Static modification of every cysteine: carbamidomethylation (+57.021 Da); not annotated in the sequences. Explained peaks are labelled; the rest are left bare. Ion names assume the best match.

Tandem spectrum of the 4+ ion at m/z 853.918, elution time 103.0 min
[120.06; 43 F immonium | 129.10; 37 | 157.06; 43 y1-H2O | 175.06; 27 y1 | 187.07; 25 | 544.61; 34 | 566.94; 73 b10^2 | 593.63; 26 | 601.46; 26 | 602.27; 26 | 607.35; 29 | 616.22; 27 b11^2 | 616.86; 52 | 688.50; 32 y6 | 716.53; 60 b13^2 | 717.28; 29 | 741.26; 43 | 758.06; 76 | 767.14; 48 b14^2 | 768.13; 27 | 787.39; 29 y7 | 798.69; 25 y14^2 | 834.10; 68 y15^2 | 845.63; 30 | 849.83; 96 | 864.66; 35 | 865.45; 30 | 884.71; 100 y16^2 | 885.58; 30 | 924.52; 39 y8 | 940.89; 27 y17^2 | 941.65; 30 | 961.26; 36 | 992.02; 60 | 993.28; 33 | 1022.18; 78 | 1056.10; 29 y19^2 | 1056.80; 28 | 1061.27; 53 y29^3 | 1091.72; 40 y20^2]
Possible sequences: {"TMDAFRDHGTVAETLTADIDEAKHVLAEAER": "99%"}
Modifications: none | Chemical formula: C144H230N42O52S | Explained intensity: 45% | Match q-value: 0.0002 | Order not fixed by the main ion series: T1-M2, D3-T10, D18-K23, L26-E30

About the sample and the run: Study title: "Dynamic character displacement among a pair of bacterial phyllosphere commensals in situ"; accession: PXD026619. The study's record names Rhizobium sp. Leaf68 and Sphingomonas sp. Leaf257. Proteolytic enzyme: trypsin. Note that the data were acquired on Orbitrap Fusion with HCD fragmentation. Fragment m/z values are accurate only to about 0.5.